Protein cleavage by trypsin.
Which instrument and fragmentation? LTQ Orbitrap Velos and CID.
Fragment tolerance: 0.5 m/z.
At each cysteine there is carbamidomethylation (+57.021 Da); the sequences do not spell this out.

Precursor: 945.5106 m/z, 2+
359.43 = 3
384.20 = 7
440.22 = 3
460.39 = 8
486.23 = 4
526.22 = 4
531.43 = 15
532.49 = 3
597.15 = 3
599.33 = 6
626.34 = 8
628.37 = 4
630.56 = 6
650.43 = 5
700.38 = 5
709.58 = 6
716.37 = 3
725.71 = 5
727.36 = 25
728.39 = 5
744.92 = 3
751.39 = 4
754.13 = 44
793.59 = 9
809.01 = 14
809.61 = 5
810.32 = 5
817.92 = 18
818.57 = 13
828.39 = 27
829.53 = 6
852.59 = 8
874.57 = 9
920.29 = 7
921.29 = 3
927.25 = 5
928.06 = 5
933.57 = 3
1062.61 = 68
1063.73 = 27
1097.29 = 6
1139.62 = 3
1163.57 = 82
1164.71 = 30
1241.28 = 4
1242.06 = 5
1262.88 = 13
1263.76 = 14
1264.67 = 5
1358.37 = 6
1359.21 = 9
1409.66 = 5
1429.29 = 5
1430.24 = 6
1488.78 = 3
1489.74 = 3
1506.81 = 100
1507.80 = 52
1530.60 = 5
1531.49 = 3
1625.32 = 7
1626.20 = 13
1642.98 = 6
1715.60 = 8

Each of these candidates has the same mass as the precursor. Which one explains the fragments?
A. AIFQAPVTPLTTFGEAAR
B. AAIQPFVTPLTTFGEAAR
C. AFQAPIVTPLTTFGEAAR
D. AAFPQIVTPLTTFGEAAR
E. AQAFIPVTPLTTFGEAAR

Answer: B, AAIQPFVTPLTTFGEAAR. The number of matched b and y ions is 14 for A, 18 for B, 12 for C, 13 for D and 13 for E.

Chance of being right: 0.99
Identified fragments: 650.43 y(6) | 751.39 y(7) | 852.59 y(8) | 1062.61 y(10) | 1163.57 y(11) | 1409.66 y(13) | 1506.81 y(14) | 754.13 y(14)²⁺ | 817.92 y(15)²⁺ | 874.57 y(16)²⁺ | 384.20 b(4) | 628.37 b(6) | 727.36 b(7) | 828.39 b(8) | 1139.62 b(11) | 486.23 y(5)-NH3 | 1488.78 y(14)-H2O | 744.92 y(14)-H2O²⁺ | 809.01 y(15)-H2O²⁺ | 810.32 b(8)-H2O | 728.39 b(7)+i | 829.53 b(8)+i | 1063.73 y(10)+i | 1164.71 y(11)+i | 1507.80 y(14)+i